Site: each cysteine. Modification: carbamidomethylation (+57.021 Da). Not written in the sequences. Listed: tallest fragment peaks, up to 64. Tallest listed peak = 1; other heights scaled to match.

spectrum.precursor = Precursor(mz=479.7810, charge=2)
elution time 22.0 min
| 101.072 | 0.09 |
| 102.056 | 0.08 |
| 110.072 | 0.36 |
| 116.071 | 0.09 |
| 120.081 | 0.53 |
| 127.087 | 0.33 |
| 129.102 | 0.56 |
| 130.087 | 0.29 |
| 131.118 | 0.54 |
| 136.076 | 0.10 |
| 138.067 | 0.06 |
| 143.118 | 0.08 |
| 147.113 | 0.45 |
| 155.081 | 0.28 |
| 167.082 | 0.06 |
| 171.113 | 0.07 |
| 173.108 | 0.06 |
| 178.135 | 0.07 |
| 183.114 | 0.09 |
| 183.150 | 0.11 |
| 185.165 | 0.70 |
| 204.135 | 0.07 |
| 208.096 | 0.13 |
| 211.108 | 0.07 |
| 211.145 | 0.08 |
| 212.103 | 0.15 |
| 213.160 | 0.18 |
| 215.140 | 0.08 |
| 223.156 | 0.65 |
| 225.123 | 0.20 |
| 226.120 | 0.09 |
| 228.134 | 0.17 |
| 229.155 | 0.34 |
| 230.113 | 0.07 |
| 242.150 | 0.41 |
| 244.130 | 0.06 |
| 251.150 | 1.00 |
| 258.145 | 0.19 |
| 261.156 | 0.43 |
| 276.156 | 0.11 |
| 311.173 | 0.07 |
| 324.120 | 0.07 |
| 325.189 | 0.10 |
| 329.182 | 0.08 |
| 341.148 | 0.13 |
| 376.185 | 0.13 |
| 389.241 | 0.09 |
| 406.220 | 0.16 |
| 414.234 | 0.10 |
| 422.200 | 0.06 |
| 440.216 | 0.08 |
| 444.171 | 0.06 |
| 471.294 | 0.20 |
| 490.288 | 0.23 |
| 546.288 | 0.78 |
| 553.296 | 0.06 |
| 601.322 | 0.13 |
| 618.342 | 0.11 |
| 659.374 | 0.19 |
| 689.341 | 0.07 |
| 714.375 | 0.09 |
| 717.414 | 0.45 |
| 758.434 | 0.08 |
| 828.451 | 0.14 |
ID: LQVQTLEK
Est. probability: 99%
Also possible: none
Modifications: none
Theoretical neutral mass: 957.5495 Da
Error: -2.1 ppm
Share of listed intensity explained: 29%
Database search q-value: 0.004
Observed mass: 957.547 Da
Peak assignments: 147.11 is y1; 276.16 is y2; 389.24 is y3; 490.29 is y4; 618.34 is y5; 717.41 is y6; 242.15 is b2; 129.10 is y1-H2O; 130.09 is y1-NH3; 258.15 is y2-H2O; 601.32 is y5-NH3; 828.45 is y7-NH3; 414.23 is y7-H2O²⁺; 225.12 is b2-NH3; 553.30 is b5-NH3; 311.17 is internal VQT-H2O; 329.18 is internal VQT; 101.07 is Imm-Q; 102.06 is Imm-E

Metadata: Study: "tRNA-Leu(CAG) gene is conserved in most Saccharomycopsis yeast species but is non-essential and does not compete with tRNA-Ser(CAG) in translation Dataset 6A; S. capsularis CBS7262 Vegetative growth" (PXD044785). The sample is from Saccharomycopsis capsularis. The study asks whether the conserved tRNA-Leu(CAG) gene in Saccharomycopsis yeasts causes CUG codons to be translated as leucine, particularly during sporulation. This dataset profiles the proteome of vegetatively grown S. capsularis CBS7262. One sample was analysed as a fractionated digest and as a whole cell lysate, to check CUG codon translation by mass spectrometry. The sample: strain: CBS7262; material: cells; time: vegetative growth, 3 days; medium: YPD agar. The protease here was trypsin. Run on Q Exactive, fragmented with HCD.